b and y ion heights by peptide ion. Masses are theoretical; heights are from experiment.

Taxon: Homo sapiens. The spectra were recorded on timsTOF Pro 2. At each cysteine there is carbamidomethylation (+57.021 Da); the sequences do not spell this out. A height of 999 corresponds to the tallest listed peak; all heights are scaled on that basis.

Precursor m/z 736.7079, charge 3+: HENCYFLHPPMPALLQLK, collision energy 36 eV
<554.333, 999> (y(10)(2+))|<1036.029, 637> (y(17)(2+))|<551.232, 520> (b(8)(2+))|<482.703, 425> (b(7)(2+))|<797.850, 404> (b(13)(2+))|<913.554, 392> (y(8))|<854.392, 374> (b(14)(2+))|<267.109, 353> (b(2))|
<1101.457, 338> (b(8))|<974.964, 335> (b(16)(2+))|<713.805, 320> (b(11)(2+))|<782.513, 314> (y(7))|<388.255, 272> (y(3))|<648.285, 257> (b(10)(2+))|<622.863, 254> (y(11)(2+))|<834.471, 254> (y(14)(2+))|
<910.934, 215> (b(15)(2+))|<851.314, 206> (b(6))|<599.759, 203> (b(9)(2+))|<685.461, 203> (y(6))|<964.398, 176> (b(7))|<1010.607, 141> (y(9))|<614.424, 123> (y(5))|<704.246, 105> (b(5))|
<1107.659, 96> (y(10))

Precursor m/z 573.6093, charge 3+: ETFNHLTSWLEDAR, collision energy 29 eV
<603.310, 999> (y(5))|<490.226, 863> (y(4))|<629.268, 743> (b(5))|<671.331, 739> (y(11)(2+))|<395.198, 702> (y(6)(2+))|<876.421, 636> (y(7))|<361.183, 524> (y(3))|<246.156, 516> (y(2))|
<795.389, 467> (y(13)(2+))|<742.352, 413> (b(6))|<1116.511, 388> (b(9))|<843.400, 351> (b(7))|<930.432, 334> (b(8))|<614.309, 326> (y(10)(2+))|<1090.553, 314> (y(9))|<977.469, 219> (y(8))|
<789.389, 161> (y(6))

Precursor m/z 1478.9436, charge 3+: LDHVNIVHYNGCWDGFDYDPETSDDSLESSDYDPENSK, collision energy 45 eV
<1160.990, 999> (b(19)(2+))|<1585.650, 935> (y(14))|<1470.623, 885> (y(13))|<791.441, 849> (b(7))|<574.283, 757> (y(5))|<852.373, 728> (y(7))|<1103.476, 578> (b(18)(2+))|<1483.104, 392> (b(25)(2+))|
<1141.464, 371> (y(10))|<1328.022, 64> (y(23)(2+))

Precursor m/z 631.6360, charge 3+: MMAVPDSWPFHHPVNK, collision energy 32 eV
<263.088, 999> (b(2))|<1363.654, 610> (y(11))|<488.262, 604> (y(8)(2+))|<730.857, 559> (y(12)(2+))|<581.301, 553> (y(9)(2+))|<624.817, 512> (y(10)(2+))|<731.395, 502> (y(6))|<594.336, 466> (y(5))|
<1161.595, 461> (y(9))|<878.463, 379> (y(7))|<334.125, 353> (b(3))|<682.331, 318> (y(11)(2+))|<975.516, 271> (y(8))

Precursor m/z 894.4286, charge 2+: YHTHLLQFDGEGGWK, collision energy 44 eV
<652.320, 999> (b(5))|<301.130, 945> (b(2))|<895.394, 755> (y(8))|<576.278, 739> (y(5))|<765.404, 706> (b(6))|<633.299, 695> (y(6))|<748.326, 592> (y(7))|<539.236, 565> (b(4))|
<1136.537, 559> (y(10))|<893.463, 445> (b(7))|<402.177, 423> (b(3))|<1212.580, 369> (b(10))|<447.235, 364> (y(4))|<1155.558, 277> (b(9))|<1023.453, 206> (y(9))|<1249.621, 195> (y(11))

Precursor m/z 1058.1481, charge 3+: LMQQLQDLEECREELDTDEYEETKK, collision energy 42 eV
<1101.971, 999> (y(17)(2+))|<1280.056, 992> (y(20)(2+))|<1216.026, 985> (y(19)(2+))|<857.419, 718> (b(7))|<892.913, 676> (y(14)(2+))|<501.249, 612> (b(4))|<1336.598, 584> (y(21)(2+))|<614.333, 528> (b(5))|
<972.928, 520> (y(15)(2+))|<373.190, 295> (b(3))

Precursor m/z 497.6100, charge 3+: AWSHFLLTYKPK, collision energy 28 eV
<617.353, 999> (y(10)(2+))|<573.837, 761> (y(9)(2+))|<372.261, 707> (y(3))|<629.283, 605> (b(5))|<482.215, 567> (b(4))|<535.324, 519> (y(4))|<862.540, 421> (y(7))|<742.367, 410> (b(6))|
<636.372, 330> (y(5))|<1009.608, 211> (y(8))